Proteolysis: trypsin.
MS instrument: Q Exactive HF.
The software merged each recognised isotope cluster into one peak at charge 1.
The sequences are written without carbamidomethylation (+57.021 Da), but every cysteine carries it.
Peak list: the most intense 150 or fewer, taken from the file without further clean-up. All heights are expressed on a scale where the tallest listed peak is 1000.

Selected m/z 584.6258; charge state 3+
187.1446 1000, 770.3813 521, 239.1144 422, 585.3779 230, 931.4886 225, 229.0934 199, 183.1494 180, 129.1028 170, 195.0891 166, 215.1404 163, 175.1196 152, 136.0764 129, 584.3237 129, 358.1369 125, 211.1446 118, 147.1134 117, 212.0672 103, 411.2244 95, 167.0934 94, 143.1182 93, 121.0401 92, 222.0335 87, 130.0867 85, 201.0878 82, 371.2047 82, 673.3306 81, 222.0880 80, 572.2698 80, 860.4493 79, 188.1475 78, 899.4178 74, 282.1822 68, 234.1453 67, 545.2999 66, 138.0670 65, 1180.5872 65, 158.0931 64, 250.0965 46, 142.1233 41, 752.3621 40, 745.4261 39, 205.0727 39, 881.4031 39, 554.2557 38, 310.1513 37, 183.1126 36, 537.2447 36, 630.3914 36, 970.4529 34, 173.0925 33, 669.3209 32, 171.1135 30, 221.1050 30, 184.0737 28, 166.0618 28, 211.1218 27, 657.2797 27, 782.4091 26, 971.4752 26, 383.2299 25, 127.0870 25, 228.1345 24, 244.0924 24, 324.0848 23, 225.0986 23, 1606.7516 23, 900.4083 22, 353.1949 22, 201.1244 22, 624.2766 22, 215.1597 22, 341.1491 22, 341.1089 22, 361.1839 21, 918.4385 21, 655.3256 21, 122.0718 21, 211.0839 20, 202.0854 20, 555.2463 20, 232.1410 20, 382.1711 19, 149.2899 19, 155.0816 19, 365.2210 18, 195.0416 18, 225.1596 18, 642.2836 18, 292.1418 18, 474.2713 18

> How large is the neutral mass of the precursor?
Taking the proton mass 1.00728 off the m/z and then multiplying by 3 gives 1750.856 Da.

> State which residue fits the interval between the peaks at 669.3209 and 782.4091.
The residue mass of leucine or isoleucine (L/I) is 113.0841, which matches the gap of 113.0882.

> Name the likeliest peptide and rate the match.
* TLNNEPLAEPSNTHSK, 99%

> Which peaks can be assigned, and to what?
y(1) at 147.11; y(2) at 234.15; y(3) at 371.20; y(6) at 673.33; y(7) at 770.38; y(8) at 899.42; y(9) at 970.45; y(11) at 1180.59; y(12)²⁺ at 655.33; b(2) at 215.14; b(5) at 572.27; b(6) at 669.32; b(7) at 782.41; y(1)-H2O at 129.10; y(1)-NH3 at 130.09; y(3)-H2O at 353.19; y(7)-H2O at 752.36; y(8)-H2O at 881.40; b(5)-H2O at 554.26; b(5)-NH3 at 555.25; a(2) at 187.14; int. PLA at 282.18; int. NEP at 341.15; int. NNE at 358.14; int. EPLA at 411.22; int. PSNTH at 537.24; int. PSNTHS at 624.28; a(2)+i at 188.15

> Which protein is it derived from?
K Homology domain-containing protein (SMACR_04885, A0A8S8ZYY1), residues 191 to 206.

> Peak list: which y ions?
y1, y2, y3, y6, y7, y8, y9, y11 and y12.

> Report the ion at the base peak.
m/z 187.1446 is due to a(2), that is, the first 2 residues (TL), charge 1+, minus CO.

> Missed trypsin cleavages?
Count: 0.